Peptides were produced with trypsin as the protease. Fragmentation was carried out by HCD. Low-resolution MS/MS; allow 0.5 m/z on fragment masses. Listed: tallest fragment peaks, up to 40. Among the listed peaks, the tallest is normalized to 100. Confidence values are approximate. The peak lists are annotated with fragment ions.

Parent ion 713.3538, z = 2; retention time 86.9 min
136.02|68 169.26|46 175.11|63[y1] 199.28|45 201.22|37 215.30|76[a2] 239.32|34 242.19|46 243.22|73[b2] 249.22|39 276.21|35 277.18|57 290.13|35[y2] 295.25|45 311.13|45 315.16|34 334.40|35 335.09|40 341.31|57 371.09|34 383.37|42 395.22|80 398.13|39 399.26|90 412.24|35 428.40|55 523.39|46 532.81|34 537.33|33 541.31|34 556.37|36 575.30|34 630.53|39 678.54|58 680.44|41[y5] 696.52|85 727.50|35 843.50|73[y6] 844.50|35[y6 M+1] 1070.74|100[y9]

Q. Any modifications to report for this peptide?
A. No, none.

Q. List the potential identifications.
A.
1) ELLGGIYFDQDR (0.99)